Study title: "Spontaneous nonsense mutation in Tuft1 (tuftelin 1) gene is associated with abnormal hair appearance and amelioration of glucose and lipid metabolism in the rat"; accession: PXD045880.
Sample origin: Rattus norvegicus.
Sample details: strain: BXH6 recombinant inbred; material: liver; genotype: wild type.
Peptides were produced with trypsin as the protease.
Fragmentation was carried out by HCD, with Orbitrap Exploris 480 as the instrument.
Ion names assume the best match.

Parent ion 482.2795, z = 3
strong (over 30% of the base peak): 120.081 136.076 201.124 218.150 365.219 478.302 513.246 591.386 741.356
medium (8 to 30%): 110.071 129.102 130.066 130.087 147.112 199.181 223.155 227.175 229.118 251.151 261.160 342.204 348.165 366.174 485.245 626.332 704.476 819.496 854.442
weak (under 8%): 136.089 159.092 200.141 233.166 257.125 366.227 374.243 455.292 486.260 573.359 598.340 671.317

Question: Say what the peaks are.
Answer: 741.356 [b6], 513.246 [b4], 591.386 [y5], 478.302 [y4], 365.219 [y3], 201.124 [y2-NH3], 120.081 [Imm-F], 218.150 [y2], 110.071 [Imm-H], 251.151 [b2], 819.496 [y7], 147.112 [y1], 626.332 [b5], 229.118 [internal LD], 227.175 [internal IL], 854.442 [b7], 129.102 [y1-H2O], 366.174 [b3], 348.165 [b3-H2O], 704.476 [y6], 199.181 [internal IL-CO], 223.155 [a2], 342.204 [internal LDI], 130.087 [y1-NH3], 261.160 [internal FL], 200.141 [y2-H2O], 233.166 [internal FL-CO], 374.243 [internal LLF], 257.125 [b4^2]

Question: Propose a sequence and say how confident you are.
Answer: HLDFLDILLFAK
Match probability: 99%

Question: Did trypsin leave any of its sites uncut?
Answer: None.

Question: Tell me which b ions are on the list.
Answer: b2, b3, b4, b5, b6 and b7.

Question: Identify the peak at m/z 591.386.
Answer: m/z 591.386 is due to y5, that is, the last 5 residues (LLFAK), charge 1+.